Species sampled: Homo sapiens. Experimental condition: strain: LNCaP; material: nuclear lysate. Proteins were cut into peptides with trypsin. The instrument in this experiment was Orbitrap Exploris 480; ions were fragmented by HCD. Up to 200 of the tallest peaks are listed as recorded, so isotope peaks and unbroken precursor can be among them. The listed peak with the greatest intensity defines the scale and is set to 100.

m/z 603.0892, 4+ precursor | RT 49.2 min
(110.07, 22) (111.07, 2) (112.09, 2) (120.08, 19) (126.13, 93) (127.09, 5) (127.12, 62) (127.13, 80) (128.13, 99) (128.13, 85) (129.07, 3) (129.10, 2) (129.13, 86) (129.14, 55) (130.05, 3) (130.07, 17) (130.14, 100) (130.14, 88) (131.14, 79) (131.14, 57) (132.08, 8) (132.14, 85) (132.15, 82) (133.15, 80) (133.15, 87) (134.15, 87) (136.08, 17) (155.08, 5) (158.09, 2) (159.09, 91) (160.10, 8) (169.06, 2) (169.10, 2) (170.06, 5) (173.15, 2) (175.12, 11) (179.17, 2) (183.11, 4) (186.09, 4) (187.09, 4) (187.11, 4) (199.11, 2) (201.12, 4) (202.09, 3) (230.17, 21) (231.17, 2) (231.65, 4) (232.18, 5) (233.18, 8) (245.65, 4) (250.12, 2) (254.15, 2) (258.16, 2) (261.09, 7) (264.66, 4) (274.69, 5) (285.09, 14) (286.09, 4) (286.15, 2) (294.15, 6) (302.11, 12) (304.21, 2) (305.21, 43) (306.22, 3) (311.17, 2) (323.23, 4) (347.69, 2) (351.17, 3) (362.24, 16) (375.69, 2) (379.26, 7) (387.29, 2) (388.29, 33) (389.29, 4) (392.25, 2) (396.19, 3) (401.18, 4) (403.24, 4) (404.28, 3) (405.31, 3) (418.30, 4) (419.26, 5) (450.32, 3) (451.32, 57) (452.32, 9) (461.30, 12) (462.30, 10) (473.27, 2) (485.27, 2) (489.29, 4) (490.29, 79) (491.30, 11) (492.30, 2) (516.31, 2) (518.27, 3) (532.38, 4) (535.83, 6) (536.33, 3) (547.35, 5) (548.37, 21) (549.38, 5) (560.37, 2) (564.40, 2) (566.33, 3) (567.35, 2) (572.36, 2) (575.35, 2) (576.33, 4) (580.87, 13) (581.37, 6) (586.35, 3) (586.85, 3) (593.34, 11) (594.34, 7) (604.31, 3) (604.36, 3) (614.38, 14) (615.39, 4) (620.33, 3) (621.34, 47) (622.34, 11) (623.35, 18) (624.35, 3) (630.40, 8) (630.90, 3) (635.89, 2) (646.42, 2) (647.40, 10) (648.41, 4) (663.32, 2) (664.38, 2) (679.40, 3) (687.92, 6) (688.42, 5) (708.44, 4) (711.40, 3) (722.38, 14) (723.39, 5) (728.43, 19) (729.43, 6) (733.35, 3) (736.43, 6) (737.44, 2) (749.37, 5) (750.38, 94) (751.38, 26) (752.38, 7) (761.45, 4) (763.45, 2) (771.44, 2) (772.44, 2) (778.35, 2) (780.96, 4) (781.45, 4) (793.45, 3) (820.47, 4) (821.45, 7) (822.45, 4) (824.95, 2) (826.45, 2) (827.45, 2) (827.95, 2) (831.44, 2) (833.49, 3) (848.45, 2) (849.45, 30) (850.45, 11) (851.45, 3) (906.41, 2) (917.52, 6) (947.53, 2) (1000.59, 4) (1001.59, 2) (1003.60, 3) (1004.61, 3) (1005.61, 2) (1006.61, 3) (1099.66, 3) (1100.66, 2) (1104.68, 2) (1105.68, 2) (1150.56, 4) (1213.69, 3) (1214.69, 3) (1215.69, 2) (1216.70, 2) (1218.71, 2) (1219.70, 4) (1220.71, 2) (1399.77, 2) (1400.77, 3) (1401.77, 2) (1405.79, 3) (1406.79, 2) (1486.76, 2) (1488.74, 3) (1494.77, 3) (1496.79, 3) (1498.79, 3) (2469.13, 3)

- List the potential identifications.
  1. (+304.21)-GQMEVWDVK(+304.21)NYK(+304.21) | 99%

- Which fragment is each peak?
  130.14 tag reporter | 128.13 tag reporter | 750.38 b4 | 126.13 tag reporter | 159.09 Imm-W | 130.14 tag reporter | 134.15 tag reporter | 133.15 tag reporter | 129.13 tag reporter | 132.14 tag reporter | 128.13 tag reporter | 132.15 tag reporter | 127.13 tag reporter | 133.15 tag reporter | 490.29 b2 | 131.14 tag reporter | 127.12 tag reporter | 451.32 y1 | 131.14 tag reporter | 129.14 tag reporter | 621.34 b3 | 305.21 tag ion | 849.45 b5 | 751.38 b4 13C | 728.43 y3 | 136.08 Imm-Y | 362.24 b1 | 722.38 a4 | 614.38 y2 | 580.87 y4(2+) | 302.11 WD internal | 491.30 b2 13C | 593.34 a3 | 622.34 b3 13C | 850.45 b5 13C | 647.40 DVK(+304.21) internal | 462.30 a2 | 452.32 y1 13C | 160.10 Imm-W 13C | 630.40 y5(2+) | 594.34 a3 13C | 752.38 b4 13C2 | 821.45 a5 | 261.09 ME internal | 581.37 y4(2+) 13C | 687.92 y6(2+) | 729.43 y3 13C | 723.39 a4 13C | 688.42 y6(2+) 13C | 547.35 K(+304.21)N internal | 780.96 y7(2+) | 401.18 VWD internal | 648.41 DVK(+304.21) internal 13C | 532.38 VK(+304.21) internal | 615.39 y2 13C | 781.45 y7(2+) 13C | 761.45 DVK(+304.21)N internal | 1150.56 b7 | 833.49 WDVK(+304.21) internal | 851.45 b5 13C2 | 306.22 tag ion 13C | 711.40 y3-NH3 | 679.40 y6-NH3(2+) | 630.90 y5(2+) 13C | 733.35 b4-NH3 | 646.42 VK(+304.21)N internal | 831.44 b5-H2O | 286.15 VW internal | 473.27 b2-NH3 | 258.16 VW-CO internal | 492.30 b2 13C2 | 572.36 y4-NH3(2+)

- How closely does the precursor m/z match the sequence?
  Against the calculated m/z of 603.0909, the error is -2.8 ppm.